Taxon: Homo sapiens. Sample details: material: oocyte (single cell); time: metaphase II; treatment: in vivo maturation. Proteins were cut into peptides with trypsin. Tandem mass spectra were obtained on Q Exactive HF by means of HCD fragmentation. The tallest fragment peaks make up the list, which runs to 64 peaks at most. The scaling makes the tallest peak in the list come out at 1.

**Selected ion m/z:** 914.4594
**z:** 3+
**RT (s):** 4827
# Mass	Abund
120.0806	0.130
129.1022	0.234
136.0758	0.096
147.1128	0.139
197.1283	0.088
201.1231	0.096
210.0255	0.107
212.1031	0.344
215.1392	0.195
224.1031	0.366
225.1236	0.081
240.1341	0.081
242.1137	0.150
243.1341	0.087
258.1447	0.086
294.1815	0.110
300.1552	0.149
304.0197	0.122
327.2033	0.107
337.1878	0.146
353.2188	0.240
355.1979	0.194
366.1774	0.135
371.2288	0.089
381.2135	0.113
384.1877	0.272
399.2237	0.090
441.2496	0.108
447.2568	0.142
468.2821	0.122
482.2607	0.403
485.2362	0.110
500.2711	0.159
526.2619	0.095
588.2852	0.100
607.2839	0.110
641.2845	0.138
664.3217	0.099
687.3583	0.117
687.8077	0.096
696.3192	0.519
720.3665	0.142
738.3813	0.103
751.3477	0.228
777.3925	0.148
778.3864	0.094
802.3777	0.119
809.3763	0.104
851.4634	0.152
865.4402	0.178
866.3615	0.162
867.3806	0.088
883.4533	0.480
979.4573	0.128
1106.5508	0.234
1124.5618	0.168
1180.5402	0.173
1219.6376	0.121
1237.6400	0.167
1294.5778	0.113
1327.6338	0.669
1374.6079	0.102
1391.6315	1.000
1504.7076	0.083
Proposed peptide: EIGVTPASQPGSIIPNSNLDYM(ox)FFK
P(correct): 99%
Modified residues: oxidation on M22 | Formula: C124H189N29O39S | Error: +5.3 ppm | Matched intensity: 79% | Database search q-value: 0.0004 | Species: Homo sapiens | Neutral mass: 2740.356 Da
Labelled peaks: y11 at 1391.6315, y11-CH4SO at 1327.6338, y11++ at 696.3192, b9 at 883.4533, b5-H2O at 482.2607, PGS-H2O internal at 224.1031, PN internal at 212.1031, PASQ internal at 384.1877, y1-H2O at 129.1022, b12-H2O at 1106.5508, y5 at 751.3477, a2 at 215.1392, GVTP internal at 355.1979, b9-H2O at 865.4402, y9 at 1180.5402, b12 at 1124.5618, b13 at 1237.6400, b5 at 500.2711, PGS internal at 242.1137, b3 at 300.1552, y1 at 147.1128, PNSNLD internal at 641.2845, imm F at 120.0806, y7 at 979.4573, PGSII internal at 468.2821, b13-H2O at 1219.6376, y6-CH4SO at 802.3777, y10 at 1294.5778, b4-H2O at 381.2135, y2 at 294.1815, y3 at 441.2496, y11-NH3 at 1374.6079, y4 at 588.2852, y11-CH4SO++ at 664.3217, y11-NH3++ at 687.8077, VT internal at 201.1231, imm Y at 136.0758, PNSNL internal at 526.2619, b4 at 399.2237, a4 at 371.2288, b2 at 243.1341, GVT internal at 258.1447, y12 at 1504.7076, GVT-H2O internal at 240.1341, b2-H2O at 225.1236